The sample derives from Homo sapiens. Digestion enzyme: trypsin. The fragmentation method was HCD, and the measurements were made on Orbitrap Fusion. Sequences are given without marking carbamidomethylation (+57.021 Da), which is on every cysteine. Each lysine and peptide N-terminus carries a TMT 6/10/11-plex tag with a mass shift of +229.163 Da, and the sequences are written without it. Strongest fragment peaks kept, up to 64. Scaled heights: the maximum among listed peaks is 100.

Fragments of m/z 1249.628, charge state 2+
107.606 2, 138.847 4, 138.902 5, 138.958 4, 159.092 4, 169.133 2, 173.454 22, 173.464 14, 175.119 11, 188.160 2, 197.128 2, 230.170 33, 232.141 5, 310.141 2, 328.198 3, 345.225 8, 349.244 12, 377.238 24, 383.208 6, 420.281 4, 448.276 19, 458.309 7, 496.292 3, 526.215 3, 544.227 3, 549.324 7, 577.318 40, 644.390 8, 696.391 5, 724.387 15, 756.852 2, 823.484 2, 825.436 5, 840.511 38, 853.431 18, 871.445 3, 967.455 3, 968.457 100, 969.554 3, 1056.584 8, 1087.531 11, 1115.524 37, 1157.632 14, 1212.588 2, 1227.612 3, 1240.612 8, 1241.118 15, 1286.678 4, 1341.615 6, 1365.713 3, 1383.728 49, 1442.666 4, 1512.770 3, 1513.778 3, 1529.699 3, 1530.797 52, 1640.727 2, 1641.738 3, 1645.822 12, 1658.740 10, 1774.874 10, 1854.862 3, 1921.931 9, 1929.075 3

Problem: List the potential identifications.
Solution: FAEFEDFPETSEPVWILGR (confident, 99%)

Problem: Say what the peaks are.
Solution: 968.457 -> b6, 1530.797 -> y13, 1383.728 -> y12, 577.318 -> b3, 840.511 -> y7, 1115.524 -> b7, 230.170 -> cleaved tag, 377.238 -> b1, 448.276 -> b2, 853.431 -> b5, 724.387 -> b4, 1241.118 -> p-NH3++, 1157.632 -> y10, 1645.822 -> y14, 349.244 -> a1, 1087.531 -> a7, 175.119 -> y1, 1658.740 -> b12, 1774.874 -> y15, 1921.931 -> y16, 1056.584 -> y9, 644.390 -> y5, 345.225 -> y3, 1240.612 -> p-H2O++, 549.324 -> a3, 458.309 -> y4, 383.208 -> int(PVW), 1341.615 -> b9, 825.436 -> a5, 696.391 -> a4, 232.141 -> y2, 159.092 -> imm. W, 1286.678 -> y11, 1442.666 -> b10, 420.281 -> a2, 1513.778 -> y13-NH3, 969.554 -> y8, 1854.862 -> b14, 544.227 -> int(PETSE), 496.292 -> int(PVWI), 328.198 -> y3-NH3, 1365.713 -> y12-H2O, 1641.738 -> b12-H2O iso1, 1529.699 -> b11, 823.484 -> y7-NH3, 1640.727 -> b12-H2O, 197.128 -> int(PV), 169.133 -> int(PV-CO), 1212.588 -> b8